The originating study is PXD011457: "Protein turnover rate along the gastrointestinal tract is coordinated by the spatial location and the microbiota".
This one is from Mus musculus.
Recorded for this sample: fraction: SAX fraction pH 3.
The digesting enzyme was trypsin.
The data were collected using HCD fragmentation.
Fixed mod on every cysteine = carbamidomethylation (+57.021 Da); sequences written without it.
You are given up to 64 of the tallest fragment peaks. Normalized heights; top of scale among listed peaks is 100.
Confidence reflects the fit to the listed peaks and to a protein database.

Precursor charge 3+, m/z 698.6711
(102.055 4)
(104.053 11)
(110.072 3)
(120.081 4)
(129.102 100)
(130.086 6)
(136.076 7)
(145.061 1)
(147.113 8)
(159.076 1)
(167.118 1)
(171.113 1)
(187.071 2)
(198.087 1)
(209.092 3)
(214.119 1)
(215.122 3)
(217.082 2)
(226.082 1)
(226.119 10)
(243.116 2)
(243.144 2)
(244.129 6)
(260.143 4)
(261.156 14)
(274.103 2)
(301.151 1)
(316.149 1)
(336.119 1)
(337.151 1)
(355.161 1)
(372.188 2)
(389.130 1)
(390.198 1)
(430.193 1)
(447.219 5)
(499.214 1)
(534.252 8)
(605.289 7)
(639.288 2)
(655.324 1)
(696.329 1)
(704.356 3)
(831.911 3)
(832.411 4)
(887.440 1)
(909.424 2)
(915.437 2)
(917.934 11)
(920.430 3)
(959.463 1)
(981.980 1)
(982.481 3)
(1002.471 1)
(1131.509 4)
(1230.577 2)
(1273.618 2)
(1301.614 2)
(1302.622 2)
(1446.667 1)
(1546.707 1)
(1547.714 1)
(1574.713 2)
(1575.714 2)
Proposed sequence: MKGDYFRYLSEVASGENK
Estimated confidence: very high
Molecular formula: C92H140N24O30S | Calculated mass: 2092.9888 Da | Precursor mass error: +1.3 ppm | Matched intensity: 76% | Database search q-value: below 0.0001 | Taxon: Mus musculus | Measured neutral mass: 2092.991 Da | Order taken from the database: G3-D4, Y5-L9, S10-E11
Fragment annotation: {"102.055": "imm E", "104.053": "imm M", "120.081": "imm F", "129.102": "y1-H2O+", "130.086": "y1-NH3+", "136.076": "imm Y", "147.113": "y1+", "243.116": "b2-NH3+", "243.144": "y2-H2O+", "244.129": "y2-NH3+", "260.143": "b2+", "261.156": "y2+", "274.103": "internal-SGE", "301.151": "internal-KGD", "316.149": "internal-SEV", "336.119": "internal-GDY", "372.188": "y3-H2O+", "390.198": "y3+", "430.193": "y4-NH3+", "447.219": "y4+", "534.252": "y5+", "605.289": "y6+", "704.356": "y7+", "831.911": "y14++", "832.411": "y14++ 13C", "909.424": "y16-NH3++", "917.934": "y16++", "920.430": "y9+", "981.980": "y17++"}